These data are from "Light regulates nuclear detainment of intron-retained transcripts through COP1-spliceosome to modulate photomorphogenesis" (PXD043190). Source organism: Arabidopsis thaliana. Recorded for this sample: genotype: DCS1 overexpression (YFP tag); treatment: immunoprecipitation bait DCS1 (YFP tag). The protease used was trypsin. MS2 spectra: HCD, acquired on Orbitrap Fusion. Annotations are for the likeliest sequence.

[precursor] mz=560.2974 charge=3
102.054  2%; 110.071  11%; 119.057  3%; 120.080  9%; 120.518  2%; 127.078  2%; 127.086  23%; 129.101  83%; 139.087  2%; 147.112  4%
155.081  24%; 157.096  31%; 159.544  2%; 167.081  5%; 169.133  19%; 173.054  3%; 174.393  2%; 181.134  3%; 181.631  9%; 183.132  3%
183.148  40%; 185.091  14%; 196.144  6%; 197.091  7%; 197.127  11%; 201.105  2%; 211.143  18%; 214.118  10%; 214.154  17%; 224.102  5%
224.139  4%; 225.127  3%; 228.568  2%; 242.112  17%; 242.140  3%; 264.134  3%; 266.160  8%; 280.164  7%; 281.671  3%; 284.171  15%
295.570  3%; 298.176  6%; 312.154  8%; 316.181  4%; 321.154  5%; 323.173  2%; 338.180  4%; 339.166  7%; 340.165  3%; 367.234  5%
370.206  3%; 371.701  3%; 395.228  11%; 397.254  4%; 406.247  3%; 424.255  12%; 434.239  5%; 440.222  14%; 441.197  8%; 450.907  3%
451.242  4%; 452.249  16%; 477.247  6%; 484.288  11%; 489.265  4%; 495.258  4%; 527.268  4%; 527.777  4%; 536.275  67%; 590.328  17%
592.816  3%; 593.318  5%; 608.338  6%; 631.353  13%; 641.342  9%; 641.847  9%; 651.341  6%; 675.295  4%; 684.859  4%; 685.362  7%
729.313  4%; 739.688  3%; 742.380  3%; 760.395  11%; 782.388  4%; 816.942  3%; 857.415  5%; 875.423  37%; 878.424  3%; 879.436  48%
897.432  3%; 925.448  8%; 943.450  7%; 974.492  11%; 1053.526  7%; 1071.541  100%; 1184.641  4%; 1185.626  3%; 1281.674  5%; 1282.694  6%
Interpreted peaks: 102.054 [imm(E)] | 110.071 [imm(H)] | 120.080 [imm(F)] | 127.086 [internal GP-28] | 129.101 [a2] | 139.087 [b2-18] | 147.112 [y1] | 155.081 [internal GP] | 157.096 [b2] | 167.081 [internal PS-18] | 169.133 [internal PV-28] | 183.148 [internal PI-28] | 185.091 [internal PS] | 197.127 [internal PV] | 211.143 [internal PI] | 214.118 [b3] | 224.102 [internal GPS-18] | 242.112 [internal GPS] | 266.160 [y2-18] | 280.164 [internal SPI-18] | 284.171 [y2] | 298.176 [internal SPI] | 312.154 [internal PVD] | 316.181 [y5(2+)] | 338.180 [internal SLH] | 339.166 [internal GPSP] | 395.228 [internal PSPI] | 397.254 [y3] | 441.197 [internal PVDE] | 477.247 [b6-18] | 484.288 [y4] | 495.258 [b6] | 527.268 [y9-18(2+)] | 536.275 [y9(2+)] | 590.328 [b7-18] | 592.816 [y10(2+)] | 608.338 [b7] | 631.353 [y5] | 641.342 [y11(2+)] | 641.847 [y11(2+) M+1] | 675.295 [internal PVDEFS] | 684.859 [y12(2+)] | 685.362 [y12(2+) M+1] | 742.380 [y6-18] | 760.395 [y6] | 857.415 [y7-18] | 875.423 [y7] | 974.492 [y8] | 1053.526 [y9-18] | 1071.541 [y9] | 1281.674 [y11]
Rank 1: GVGPSPIPVDEFSLHK
Confidence: very strong, 99%
Mods: none
Share of listed intensity explained: 73%
Bond coverage: 14 of 15
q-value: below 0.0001
Observed mass: 1677.870 Da
Order not shown by the fragments: G1-V2